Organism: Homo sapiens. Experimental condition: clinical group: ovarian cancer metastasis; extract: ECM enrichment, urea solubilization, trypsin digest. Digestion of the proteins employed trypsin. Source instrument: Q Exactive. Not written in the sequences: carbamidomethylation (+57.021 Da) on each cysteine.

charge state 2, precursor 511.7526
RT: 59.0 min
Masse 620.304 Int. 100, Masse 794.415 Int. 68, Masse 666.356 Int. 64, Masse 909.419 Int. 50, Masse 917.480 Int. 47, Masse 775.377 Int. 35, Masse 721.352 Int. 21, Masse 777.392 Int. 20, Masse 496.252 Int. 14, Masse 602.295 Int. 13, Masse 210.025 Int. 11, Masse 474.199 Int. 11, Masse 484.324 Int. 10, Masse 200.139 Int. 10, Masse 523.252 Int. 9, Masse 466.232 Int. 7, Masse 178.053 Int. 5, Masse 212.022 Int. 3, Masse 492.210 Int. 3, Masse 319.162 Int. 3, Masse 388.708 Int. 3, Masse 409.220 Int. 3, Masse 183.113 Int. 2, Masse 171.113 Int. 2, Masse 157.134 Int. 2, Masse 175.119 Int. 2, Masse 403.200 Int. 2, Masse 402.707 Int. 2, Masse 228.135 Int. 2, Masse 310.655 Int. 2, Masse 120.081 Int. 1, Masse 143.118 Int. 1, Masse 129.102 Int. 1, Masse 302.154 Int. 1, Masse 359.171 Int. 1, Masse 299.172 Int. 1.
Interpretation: LGMTPGFGDK (prob. 0.99)
Modifications: none; Formula: C45H71N11O14S; Precursor mass error: +0.4 ppm; Backbone bonds with an ion: 7 of 9; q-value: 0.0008; Observed mass: 1021.491 Da
Assignments: 120.08 [immonium F], 129.10 [y1-H2O], 143.12 [a2], 171.11 [b2], 302.15 [b3], 310.66 [y6^2], 319.16 [y3], 359.17 [int. PGFG], 403.20 [b4], 466.23 [y4], 474.20 [int. PGFGD], 523.25 [y5], 602.30 [y6-H2O], 620.30 [y6], 721.35 [y7], 909.42 [y9]